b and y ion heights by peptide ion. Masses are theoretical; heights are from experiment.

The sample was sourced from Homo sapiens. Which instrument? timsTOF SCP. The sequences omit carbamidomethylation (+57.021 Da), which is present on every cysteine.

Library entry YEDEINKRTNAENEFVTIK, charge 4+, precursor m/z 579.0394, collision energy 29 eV
408.140	73	b3
460.313	77	y4
575.280	100	b9^2
607.381	6	y5
650.267	56	b5
732.342	68	b12^2
736.424	34	y6
789.363	85	b13^2
850.467	48	y7
853.884	61	b14^2

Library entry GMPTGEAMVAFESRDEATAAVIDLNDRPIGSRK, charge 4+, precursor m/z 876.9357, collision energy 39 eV
286.122	76	b3
387.170	74	b4
407.256	100	y7^2
573.234	81	b6
578.333	85	y10^2
644.271	52	b7
741.923	36	y13^2
775.311	55	b8
874.380	46	b9

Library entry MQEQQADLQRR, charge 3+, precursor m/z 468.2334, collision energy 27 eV
443.746	78	y7^2
507.776	71	y8^2
572.297	100	y9^2
572.363	5	y4
636.326	91	y10^2
758.427	49	y6

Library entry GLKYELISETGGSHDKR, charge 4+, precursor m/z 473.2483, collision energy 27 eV
278.154	51	y4^2
303.214	33	y2
350.180	36	y6^2
352.703	26	b6^2
378.691	100	y7^2
418.241	25	y3
429.215	59	y8^2
452.761	28	b8^2
462.271	30	b4
493.736	27	y9^2
517.282	11	b9^2
537.252	58	y10^2
555.300	13	y4
591.314	38	b5
593.794	24	y11^2
642.332	21	y5
699.353	30	y6
704.398	40	b6
756.375	43	y7
817.482	21	b7
857.422	37	y8
858.434	27	b16^2
904.514	18	b8
1073.497	31	y10

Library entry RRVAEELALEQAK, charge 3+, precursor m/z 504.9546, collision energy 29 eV
306.682	48	b5^2
330.190	49	y6^2
346.208	27	y3
371.204	54	b6^2
386.732	38	y7^2
412.278	21	b3
427.746	65	b7^2
463.264	100	b8^2
475.251	27	y4
483.315	18	b4
519.806	99	b9^2
584.328	72	b10^2
588.335	57	y5
612.358	18	b5
648.357	53	b11^2
659.372	39	y6
683.875	32	b12^2
741.400	51	b6
772.456	31	y7
854.484	24	b7
901.499	7	y8
925.521	14	b8

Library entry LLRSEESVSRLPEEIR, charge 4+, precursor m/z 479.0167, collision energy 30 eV
288.203	33	y2
322.174	26	y5^2
364.701	18	b6^2
383.277	14	b3
417.246	12	y3
456.767	19	y7^2
470.309	5	b4
500.283	100	y8^2
546.288	40	y4
549.817	21	y9^2
579.317	29	b10^2
593.333	49	y10^2
599.351	26	b5
635.859	23	b11^2
643.341	39	y5
657.854	24	y11^2
728.394	44	b6
756.425	15	y6
765.892	22	y13^2
813.428	8	b14^2
815.426	22	b7
999.558	10	y8

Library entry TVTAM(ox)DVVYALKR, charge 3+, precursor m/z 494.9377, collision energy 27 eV
303.214	91	y2
373.208	45	b4
416.298	41	y3
424.771	10	y7^2
482.285	40	y8^2
487.335	63	y4
520.244	31	b5
555.802	43	y9^2
591.321	58	y10^2
635.271	19	b6
641.845	100	y11^2
650.398	61	y5
691.379	32	y12^2
734.339	48	b7
749.467	26	y6
833.407	28	b8
848.535	23	y7
963.562	25	y8
1110.598	24	y9

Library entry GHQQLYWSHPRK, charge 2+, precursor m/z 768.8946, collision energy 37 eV
323.146	49	b3
400.267	98	y3
451.205	63	b4
537.326	38	y4
564.289	100	b5
624.358	28	y5
727.352	55	b6
810.437	28	y6
1137.522	54	b9
1214.643	41	y9

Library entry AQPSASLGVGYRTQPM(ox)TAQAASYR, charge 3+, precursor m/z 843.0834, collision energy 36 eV
455.225	96	b5
594.312	47	b12^2
655.341	44	b7
712.362	54	b8
766.384	8	y7
811.431	51	b9
1037.013	60	y19^2
1116.047	100	y21^2
1164.574	96	y22^2

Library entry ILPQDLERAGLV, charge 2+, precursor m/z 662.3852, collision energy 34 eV
515.330	70	y5
644.373	62	y6
757.457	100	y7
872.484	92	y8
965.541	55	b8
1000.542	61	y9
1097.595	66	y10
1210.679	56	y11

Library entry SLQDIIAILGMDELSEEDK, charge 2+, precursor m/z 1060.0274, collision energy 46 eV
444.209	80	b4
670.377	100	b6
741.414	22	b7
854.498	42	b8
967.582	36	b9
1095.451	9	y9

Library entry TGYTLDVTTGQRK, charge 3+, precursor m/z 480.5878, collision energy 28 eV
295.174	27	y5^2
303.214	38	y2
322.140	28	b3
395.233	54	y7^2
423.187	30	b4
431.272	23	y3
452.746	36	y8^2
488.294	47	y4
509.288	59	y9^2
536.271	27	b5
559.812	31	y10^2
589.342	32	y5
641.344	51	y11^2
651.298	28	b6
669.854	35	y12^2
690.389	100	y6
750.367	10	b7
789.458	50	y7
904.485	19	y8
1017.569	13	y9
1118.616	14	y10

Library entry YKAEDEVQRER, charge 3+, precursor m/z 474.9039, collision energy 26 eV
292.166	5	b2
304.162	25	y2
363.203	18	b3
408.720	11	y6^2
466.233	18	y7^2
530.755	23	y8^2
566.273	100	y9^2
588.321	20	y4
607.272	12	b5
630.321	49	y10^2
736.315	16	b6
835.383	9	b7